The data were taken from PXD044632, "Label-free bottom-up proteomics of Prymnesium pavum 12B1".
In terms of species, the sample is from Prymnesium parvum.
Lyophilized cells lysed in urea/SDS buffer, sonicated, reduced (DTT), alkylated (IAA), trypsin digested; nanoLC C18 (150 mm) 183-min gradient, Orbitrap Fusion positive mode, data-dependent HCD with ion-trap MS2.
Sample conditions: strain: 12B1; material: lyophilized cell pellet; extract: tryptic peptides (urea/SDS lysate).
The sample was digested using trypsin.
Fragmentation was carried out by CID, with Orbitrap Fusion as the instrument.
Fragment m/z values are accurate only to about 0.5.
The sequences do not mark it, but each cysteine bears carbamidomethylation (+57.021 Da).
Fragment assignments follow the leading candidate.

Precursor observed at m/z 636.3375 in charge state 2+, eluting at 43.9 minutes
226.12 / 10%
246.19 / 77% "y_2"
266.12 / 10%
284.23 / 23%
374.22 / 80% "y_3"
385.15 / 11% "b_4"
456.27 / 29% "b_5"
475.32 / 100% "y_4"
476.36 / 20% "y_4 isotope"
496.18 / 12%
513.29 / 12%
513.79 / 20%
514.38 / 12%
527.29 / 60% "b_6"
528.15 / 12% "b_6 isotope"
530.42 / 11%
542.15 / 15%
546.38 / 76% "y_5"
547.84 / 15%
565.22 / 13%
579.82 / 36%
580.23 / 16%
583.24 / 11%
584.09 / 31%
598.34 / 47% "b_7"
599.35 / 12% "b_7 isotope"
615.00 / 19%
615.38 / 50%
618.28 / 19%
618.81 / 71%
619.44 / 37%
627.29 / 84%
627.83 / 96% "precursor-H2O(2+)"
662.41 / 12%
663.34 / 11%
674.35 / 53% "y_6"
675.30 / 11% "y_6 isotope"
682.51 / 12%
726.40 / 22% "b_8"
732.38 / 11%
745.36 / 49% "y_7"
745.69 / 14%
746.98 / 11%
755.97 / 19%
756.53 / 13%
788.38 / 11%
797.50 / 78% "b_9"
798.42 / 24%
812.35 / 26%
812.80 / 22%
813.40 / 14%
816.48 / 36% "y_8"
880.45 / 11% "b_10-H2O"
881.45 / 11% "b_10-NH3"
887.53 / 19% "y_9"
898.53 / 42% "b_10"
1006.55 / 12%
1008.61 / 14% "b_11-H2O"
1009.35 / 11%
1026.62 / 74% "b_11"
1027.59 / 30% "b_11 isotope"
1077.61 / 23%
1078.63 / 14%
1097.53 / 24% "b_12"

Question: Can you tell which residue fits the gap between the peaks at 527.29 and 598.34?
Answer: The spacing comes out at 71.05. That corresponds to alanine (A), residue mass 71.04.

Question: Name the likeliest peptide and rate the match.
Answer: AALEAAAQATQAR
Match confidence: 99%